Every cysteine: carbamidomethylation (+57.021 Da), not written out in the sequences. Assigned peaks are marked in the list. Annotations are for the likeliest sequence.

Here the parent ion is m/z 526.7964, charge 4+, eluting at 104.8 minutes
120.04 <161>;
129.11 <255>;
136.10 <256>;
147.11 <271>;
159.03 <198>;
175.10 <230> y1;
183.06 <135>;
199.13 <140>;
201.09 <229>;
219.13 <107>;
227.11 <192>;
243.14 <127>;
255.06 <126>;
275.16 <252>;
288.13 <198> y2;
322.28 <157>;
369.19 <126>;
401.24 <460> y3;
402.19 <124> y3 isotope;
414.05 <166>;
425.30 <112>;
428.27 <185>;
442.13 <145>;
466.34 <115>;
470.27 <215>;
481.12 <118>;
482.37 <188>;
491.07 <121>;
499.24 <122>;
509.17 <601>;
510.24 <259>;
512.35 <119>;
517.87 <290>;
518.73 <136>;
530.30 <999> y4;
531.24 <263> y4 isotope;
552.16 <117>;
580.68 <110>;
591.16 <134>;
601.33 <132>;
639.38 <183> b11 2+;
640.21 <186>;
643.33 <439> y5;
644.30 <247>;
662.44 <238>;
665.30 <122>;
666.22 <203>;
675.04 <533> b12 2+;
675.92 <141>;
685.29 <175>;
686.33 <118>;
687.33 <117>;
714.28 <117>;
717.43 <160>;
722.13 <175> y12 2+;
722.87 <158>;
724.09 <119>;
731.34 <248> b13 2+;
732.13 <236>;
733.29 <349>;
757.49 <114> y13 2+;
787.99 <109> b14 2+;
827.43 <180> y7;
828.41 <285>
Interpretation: YKADLATEQKEALLELLR (secure)
Elemental formula: C94H158N24O30 | Calculated mass: 2103.1576 Da | Precursor error: -0.5 ppm | Protein: Bystin (Bysl, O54825) | Residues: 388-405 | Taxon: Mus musculus | Order not fixed by the main ion series: Y1-L5, T7-E11

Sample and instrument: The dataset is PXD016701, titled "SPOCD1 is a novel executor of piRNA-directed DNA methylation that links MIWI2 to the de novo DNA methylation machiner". organism=Mus musculus. The sample: material: foetal testis; time: embryonic day 16.5; genotype: Spocd1 HA-tagged (Spocd1HA/+); treatment: benzonase; extract: anti-HA immunoprecipitation. Proteins were proteolysed with trypsin. The fragmentation method was HCD, and the measurements were made on Orbitrap Fusion Lumos. Fragment tolerance: 0.5 m/z.